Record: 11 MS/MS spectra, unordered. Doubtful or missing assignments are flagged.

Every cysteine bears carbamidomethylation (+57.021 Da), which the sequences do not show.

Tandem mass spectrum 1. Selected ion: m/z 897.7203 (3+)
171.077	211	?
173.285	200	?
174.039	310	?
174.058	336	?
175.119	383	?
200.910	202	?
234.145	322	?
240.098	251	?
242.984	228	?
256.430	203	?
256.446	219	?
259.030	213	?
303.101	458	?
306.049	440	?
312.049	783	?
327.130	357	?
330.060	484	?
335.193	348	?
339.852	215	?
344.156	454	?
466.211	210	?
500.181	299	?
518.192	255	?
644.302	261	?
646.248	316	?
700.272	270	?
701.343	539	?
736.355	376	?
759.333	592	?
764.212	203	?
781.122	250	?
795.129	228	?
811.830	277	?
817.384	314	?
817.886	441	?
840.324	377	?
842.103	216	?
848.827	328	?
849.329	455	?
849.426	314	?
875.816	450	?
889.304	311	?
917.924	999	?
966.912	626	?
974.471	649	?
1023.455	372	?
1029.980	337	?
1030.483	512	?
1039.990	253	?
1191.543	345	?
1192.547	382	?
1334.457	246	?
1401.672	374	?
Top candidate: no reliable match

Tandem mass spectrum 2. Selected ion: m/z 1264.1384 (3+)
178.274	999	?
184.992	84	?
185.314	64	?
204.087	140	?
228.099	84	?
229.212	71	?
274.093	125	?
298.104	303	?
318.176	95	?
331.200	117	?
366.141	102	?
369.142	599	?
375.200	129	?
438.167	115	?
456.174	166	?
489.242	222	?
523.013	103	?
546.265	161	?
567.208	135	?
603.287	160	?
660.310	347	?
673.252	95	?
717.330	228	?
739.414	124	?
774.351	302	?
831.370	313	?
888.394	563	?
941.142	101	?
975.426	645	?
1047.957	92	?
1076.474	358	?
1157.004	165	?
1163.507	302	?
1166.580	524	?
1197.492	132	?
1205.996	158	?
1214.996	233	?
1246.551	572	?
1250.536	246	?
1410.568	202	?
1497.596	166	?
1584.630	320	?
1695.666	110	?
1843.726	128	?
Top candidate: no confident match

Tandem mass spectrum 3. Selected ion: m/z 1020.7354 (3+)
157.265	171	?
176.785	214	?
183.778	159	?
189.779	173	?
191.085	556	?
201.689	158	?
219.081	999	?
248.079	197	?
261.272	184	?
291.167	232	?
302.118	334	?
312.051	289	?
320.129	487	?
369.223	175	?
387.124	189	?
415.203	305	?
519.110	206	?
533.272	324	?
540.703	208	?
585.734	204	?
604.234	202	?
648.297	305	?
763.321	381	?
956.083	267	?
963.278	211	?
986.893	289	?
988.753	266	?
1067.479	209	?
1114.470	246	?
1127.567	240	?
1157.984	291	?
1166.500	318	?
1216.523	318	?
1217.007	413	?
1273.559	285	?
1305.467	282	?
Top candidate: none found

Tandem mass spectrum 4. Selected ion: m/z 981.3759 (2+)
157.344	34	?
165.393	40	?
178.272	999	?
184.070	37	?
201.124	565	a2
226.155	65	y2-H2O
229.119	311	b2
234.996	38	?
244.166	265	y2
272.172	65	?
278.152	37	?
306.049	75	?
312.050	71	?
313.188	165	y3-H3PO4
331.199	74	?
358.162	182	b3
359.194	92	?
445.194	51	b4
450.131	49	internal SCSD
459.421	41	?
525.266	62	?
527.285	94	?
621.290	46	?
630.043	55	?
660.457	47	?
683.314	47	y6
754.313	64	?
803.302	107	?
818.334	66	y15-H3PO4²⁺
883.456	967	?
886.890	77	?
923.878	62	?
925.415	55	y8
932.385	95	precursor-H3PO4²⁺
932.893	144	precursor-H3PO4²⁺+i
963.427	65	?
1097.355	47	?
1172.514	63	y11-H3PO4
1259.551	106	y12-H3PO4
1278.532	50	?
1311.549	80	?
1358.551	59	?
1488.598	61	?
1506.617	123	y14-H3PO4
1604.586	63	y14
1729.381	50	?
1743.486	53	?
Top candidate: DLESCSDDDNQGSKS(ph)PK - medium or DLESCSDDDNQGS(ph)KSPK - very low

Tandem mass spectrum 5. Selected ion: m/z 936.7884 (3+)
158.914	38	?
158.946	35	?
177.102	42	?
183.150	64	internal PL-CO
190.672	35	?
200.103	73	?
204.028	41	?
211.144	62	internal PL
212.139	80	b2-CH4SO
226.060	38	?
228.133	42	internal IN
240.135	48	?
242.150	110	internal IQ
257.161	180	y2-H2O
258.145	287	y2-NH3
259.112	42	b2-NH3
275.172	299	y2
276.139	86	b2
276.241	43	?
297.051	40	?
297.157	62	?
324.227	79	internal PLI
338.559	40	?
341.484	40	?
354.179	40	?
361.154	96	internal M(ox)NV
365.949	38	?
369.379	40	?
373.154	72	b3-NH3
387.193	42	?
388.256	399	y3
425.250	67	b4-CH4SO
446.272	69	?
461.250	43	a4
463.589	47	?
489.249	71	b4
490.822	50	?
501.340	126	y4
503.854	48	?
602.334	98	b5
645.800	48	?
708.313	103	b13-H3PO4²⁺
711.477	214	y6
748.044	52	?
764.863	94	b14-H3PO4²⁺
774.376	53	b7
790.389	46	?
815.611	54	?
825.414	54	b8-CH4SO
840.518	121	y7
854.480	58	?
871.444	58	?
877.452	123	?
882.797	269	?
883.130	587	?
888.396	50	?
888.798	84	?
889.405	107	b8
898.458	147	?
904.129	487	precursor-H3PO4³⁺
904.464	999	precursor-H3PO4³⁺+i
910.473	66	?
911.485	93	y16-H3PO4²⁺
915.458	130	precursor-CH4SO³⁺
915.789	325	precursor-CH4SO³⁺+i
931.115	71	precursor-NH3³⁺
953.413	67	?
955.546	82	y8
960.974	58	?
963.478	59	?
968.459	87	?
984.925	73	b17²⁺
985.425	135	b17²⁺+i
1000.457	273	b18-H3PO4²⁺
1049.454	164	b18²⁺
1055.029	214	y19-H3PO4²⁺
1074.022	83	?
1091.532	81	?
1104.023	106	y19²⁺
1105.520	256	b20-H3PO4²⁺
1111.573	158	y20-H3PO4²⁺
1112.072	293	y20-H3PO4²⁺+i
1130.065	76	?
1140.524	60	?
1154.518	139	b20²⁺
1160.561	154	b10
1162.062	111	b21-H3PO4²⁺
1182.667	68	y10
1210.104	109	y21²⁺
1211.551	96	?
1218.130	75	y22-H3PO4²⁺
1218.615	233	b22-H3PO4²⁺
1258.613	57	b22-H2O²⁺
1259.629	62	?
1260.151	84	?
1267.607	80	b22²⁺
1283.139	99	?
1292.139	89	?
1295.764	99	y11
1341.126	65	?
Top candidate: KM(ox)NVLGDDDREGS(ph)INLDEPLIIQK - high

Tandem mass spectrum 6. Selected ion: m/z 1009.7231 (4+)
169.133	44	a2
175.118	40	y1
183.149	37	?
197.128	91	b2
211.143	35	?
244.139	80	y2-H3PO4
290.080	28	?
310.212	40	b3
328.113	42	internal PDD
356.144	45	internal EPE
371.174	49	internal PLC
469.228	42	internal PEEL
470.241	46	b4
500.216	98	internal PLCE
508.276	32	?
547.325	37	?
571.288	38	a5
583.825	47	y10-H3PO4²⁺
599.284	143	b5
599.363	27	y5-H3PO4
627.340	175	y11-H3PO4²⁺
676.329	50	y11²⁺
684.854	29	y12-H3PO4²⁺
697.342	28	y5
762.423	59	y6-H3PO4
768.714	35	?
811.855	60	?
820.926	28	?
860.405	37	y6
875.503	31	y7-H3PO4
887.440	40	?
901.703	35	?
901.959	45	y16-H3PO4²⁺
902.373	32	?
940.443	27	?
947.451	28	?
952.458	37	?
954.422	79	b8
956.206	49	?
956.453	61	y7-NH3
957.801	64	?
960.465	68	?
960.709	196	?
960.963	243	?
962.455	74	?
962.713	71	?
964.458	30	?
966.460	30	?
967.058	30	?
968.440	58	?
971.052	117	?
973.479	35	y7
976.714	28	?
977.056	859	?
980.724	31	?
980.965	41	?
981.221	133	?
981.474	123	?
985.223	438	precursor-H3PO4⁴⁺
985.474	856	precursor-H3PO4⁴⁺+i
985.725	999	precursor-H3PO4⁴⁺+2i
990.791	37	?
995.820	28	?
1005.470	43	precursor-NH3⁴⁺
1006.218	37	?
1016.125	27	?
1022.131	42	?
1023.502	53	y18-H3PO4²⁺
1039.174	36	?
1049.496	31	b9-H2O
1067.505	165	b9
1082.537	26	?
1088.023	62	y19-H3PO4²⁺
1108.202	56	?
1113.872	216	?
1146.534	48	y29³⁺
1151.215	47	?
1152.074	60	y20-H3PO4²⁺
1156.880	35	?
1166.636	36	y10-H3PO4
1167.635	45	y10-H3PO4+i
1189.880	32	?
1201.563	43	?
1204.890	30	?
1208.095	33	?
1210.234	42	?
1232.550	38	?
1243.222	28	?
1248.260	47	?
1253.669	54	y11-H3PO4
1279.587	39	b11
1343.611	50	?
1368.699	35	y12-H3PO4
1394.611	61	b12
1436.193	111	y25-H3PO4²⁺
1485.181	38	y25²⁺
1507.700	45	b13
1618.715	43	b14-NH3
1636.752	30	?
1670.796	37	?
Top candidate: VPLCEPEELPDDIQKENEYGTLDSPGHLYQVKS(ph)R - high

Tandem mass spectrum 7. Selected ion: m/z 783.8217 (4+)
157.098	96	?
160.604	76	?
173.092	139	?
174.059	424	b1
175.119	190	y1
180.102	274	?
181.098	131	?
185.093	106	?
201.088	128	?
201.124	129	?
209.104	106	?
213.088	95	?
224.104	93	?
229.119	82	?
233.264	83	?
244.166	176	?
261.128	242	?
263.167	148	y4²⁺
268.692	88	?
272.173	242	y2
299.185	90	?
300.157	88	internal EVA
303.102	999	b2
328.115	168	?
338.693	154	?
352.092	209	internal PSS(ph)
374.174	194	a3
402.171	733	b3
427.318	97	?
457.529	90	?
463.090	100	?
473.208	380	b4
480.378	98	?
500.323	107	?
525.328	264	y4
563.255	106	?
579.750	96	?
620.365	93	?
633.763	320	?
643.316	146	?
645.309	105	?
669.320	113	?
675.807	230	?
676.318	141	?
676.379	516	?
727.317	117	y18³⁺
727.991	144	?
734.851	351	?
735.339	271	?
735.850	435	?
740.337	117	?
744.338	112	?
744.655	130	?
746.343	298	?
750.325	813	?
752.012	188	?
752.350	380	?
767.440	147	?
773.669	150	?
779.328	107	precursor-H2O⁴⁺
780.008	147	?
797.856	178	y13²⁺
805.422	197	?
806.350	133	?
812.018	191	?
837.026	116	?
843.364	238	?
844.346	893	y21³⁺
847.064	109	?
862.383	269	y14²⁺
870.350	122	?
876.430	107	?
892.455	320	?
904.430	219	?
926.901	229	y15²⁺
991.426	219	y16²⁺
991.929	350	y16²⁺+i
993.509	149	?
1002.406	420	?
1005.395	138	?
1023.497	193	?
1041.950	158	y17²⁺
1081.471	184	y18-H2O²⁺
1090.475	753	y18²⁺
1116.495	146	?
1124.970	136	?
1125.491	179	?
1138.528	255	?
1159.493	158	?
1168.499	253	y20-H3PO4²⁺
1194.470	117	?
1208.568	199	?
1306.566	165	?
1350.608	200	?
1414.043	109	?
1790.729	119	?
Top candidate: (ac)-MEVAEPSS(ph)PTEEEEEEEEHSAEPRPR - fairly high or (ac)-MEVAEPS(ph)SPTEEEEEEEEHSAEPRPR - very low

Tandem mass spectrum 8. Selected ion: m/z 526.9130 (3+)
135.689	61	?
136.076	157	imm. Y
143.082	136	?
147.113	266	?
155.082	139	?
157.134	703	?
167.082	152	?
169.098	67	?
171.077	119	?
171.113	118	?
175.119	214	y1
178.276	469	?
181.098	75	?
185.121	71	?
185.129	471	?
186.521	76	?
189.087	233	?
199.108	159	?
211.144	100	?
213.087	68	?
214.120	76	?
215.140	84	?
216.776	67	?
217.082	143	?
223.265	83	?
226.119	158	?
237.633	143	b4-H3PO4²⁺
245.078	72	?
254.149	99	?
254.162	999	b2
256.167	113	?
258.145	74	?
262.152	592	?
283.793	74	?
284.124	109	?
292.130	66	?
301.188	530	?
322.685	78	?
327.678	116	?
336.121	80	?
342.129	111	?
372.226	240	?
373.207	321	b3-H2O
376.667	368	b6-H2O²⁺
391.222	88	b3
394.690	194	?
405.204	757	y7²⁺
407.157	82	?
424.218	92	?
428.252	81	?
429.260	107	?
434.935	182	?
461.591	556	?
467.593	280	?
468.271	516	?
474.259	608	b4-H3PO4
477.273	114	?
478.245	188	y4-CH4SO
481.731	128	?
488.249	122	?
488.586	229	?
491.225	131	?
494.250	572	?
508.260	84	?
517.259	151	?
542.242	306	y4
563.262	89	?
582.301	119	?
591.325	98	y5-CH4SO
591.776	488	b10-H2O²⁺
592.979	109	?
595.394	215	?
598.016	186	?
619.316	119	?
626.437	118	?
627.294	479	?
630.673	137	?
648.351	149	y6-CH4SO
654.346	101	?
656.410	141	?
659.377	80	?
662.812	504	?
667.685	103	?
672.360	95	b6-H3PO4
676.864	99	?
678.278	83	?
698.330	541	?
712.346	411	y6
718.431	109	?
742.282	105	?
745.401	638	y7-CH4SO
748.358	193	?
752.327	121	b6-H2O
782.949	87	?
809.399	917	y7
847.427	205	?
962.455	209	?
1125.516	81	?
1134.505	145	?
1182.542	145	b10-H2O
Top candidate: RPHT(ph)PTPGIYM(ox)GR - high

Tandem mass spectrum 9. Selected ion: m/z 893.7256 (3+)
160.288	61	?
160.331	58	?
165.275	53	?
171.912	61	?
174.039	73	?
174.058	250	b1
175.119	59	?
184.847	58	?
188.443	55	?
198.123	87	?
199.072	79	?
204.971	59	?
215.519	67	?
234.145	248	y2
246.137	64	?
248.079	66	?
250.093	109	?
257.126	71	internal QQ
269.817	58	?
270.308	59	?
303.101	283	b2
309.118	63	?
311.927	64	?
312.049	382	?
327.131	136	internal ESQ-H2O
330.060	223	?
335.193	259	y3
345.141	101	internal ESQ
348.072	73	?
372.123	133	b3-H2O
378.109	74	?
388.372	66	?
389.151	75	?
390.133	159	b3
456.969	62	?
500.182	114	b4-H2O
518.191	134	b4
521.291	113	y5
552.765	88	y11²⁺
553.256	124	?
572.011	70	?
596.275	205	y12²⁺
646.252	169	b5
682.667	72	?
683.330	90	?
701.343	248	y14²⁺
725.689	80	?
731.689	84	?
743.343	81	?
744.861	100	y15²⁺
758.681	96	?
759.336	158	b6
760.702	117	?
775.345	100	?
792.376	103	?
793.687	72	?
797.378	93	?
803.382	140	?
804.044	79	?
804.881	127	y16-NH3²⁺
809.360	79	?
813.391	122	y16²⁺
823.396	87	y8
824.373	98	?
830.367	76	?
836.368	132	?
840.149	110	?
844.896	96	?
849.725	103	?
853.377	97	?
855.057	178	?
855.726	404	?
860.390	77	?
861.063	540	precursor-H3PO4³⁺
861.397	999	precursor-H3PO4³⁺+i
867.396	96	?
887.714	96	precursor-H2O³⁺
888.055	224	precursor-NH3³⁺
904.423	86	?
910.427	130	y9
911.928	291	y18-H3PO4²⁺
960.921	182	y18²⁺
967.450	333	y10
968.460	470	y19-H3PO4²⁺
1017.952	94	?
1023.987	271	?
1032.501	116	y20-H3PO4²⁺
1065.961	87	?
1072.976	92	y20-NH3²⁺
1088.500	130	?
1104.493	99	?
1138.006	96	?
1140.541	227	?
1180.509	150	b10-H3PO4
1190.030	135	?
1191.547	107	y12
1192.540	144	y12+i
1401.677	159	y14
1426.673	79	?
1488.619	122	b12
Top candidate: (ac)-MESQQLS(ph)QHSPISHGSACASVTSK - medium or (ac)-MESQQLSQHS(ph)PISHGSACASVTSK - very low

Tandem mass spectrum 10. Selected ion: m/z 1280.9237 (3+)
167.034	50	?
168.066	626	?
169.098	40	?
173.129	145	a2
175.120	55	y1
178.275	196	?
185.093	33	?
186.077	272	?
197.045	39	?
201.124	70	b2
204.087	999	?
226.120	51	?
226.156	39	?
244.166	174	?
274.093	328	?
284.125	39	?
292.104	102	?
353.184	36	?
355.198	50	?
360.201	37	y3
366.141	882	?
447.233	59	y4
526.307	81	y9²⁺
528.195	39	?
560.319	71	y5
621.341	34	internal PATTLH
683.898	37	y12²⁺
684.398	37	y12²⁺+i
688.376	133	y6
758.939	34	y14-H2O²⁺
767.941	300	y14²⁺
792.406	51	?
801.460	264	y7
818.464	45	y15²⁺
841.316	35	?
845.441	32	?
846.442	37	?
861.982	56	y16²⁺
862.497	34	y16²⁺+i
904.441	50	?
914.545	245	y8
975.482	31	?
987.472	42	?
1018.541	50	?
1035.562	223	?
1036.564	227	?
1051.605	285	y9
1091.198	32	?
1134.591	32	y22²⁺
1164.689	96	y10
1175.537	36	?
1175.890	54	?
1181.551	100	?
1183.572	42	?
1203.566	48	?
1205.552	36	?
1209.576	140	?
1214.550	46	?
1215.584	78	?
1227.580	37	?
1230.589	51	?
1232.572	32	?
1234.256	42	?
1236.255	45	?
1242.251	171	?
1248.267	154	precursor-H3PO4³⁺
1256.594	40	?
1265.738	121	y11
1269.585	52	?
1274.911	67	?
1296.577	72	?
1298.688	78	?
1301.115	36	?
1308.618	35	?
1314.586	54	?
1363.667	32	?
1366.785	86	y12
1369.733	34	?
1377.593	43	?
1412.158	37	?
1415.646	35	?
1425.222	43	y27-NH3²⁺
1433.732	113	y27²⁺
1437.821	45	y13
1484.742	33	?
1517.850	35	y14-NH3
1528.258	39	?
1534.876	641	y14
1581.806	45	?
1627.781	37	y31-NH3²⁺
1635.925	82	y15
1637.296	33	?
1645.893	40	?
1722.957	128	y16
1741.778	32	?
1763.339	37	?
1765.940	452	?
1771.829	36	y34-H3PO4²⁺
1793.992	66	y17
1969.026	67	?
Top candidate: TVSS(ph)DGCSTPSREEGGCSLASTPATTLHLLQLSGQR - low or TVS(ph)SDGCSTPSREEGGCSLASTPATTLHLLQLSGQR - very low or TVSSDGCST(ph)PSREEGGCSLASTPATTLHLLQLSGQR - very low or TVSSDGCS(ph)TPSREEGGCSLASTPATTLHLLQLSGQR - very low

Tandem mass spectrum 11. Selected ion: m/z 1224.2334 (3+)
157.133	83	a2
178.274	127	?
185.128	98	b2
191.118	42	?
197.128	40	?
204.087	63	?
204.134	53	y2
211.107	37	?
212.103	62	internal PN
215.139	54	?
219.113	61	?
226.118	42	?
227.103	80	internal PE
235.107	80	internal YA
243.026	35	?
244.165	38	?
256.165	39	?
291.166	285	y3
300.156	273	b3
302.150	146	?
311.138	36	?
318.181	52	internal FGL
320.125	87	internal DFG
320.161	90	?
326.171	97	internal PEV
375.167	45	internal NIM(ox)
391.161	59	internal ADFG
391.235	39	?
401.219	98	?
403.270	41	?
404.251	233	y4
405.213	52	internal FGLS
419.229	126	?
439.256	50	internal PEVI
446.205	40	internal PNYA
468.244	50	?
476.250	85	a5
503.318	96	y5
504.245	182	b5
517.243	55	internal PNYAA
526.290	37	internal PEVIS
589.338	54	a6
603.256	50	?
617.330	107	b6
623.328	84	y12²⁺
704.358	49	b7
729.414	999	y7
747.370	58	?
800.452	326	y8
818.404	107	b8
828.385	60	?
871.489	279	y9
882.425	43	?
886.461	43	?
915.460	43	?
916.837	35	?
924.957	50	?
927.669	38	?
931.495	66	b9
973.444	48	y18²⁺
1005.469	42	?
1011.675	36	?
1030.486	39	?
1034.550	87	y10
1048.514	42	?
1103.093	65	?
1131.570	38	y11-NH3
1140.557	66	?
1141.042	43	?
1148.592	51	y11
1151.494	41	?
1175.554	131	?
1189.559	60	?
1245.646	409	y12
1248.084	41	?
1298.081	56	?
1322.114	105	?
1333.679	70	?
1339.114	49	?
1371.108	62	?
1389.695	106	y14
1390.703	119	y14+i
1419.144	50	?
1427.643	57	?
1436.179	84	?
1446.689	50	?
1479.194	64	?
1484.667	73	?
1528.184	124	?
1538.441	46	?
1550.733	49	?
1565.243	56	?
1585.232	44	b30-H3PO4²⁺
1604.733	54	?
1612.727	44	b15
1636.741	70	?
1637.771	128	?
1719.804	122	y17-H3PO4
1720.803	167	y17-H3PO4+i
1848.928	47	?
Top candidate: IADFGLSNIM(ox)TDGNFLKTS(ph)CGSPNYAAPEVISGK - low or IADFGLSNIM(ox)TDGNFLKT(ph)SCGSPNYAAPEVISGK - low or IADFGLSNIM(ox)TDGNFLKTSCGS(ph)PNYAAPEVISGK - very low

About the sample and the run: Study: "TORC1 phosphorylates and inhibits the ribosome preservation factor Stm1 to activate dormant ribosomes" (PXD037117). The study covers Saccharomyces cerevisiae and Homo sapiens. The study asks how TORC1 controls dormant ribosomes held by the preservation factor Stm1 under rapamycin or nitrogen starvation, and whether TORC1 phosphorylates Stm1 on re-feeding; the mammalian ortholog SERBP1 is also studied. Mass spectrometer used: Orbitrap Fusion Lumos.